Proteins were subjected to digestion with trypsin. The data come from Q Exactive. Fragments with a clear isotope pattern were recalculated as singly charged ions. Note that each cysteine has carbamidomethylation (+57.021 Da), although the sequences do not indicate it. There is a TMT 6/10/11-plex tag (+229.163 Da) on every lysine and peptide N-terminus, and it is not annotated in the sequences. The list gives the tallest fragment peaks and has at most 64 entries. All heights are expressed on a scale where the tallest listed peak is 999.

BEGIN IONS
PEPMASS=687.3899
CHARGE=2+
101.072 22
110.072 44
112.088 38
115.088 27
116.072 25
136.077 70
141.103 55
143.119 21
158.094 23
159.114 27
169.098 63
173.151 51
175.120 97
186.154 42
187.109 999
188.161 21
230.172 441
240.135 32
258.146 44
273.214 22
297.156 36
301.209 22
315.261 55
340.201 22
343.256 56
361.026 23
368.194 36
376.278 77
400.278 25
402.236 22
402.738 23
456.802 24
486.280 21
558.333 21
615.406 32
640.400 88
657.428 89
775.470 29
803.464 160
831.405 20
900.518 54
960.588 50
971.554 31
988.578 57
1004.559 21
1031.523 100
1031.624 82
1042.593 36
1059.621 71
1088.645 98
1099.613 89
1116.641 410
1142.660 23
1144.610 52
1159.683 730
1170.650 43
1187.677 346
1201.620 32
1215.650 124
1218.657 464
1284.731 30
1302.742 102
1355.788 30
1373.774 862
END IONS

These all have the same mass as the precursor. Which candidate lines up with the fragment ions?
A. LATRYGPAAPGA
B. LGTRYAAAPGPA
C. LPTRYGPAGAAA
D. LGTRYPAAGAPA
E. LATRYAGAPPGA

Answer: D
In terms of matched b and y ions, the counts are 5 for A, 7 for B, 4 for C, 11 for D and 3 for E.

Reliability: firm
Assignments: 187.109 y2 | 1373.774 precursor | 1159.683 a10 | 230.172 tag ion | 1116.641 b9 | 1187.677 b10 | 803.464 b5-NH3 | 1031.523 y11 | 1088.645 a9 | 1099.613 b9-NH3 | 657.428 b4 | 640.400 b4-NH3 | 1031.624 a8 | 1059.621 b8 | 136.077 imm(Y) | 169.098 y2-H2O | 988.578 b7 | 343.256 b1 | 315.261 a1 | 900.518 b6-NH3 | 960.588 a7 | 258.146 y3 | 1170.650 b10-NH3 | 112.088 imm(R-NH3) | 368.194 internal-PAAGA | 1042.593 b8-NH3 | 297.156 y4-H2O | 240.135 y3-H2O | 971.554 b7-NH3 | 1284.731 b11 | 400.278 b2 | 486.280 b7-NH3²⁺